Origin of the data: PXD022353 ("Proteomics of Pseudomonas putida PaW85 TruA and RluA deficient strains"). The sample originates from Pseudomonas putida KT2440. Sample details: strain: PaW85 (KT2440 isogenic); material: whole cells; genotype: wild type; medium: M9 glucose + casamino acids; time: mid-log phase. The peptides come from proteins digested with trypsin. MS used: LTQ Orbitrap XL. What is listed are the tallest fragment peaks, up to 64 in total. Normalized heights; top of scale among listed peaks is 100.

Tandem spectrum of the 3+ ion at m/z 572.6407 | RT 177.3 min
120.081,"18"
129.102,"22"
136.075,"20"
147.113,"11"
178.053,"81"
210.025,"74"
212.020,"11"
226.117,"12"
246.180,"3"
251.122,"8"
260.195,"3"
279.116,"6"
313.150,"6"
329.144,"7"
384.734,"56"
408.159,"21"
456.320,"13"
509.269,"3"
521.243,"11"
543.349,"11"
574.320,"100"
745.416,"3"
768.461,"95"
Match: MFELVDNVPQSPVIK (confidence 0.99)
Modified residues: none
Calculated mass: 1714.8964 Da
Mass error: +2.3 ppm
Matched intensity: 51%
Backbone bonds with an ion: 8 of 14
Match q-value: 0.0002
Neutral mass: 1714.900 Da
Order not shown by the fragments: M1-F2, V5-V8, P9-Q10, P12-V13
Fragment ions: 120.081: imm. F | 129.102: y1-H2O | 147.113: y1 | 226.117: PQ internal | 251.122: a2 | 260.195: y2 | 279.116: b2 | 313.150: PQS internal | 329.144: VDN internal | 384.734: y7++ | 408.159: b3 | 456.320: y4 | 509.269: PQSPV internal | 521.243: b4 | 543.349: y5 | 768.461: y7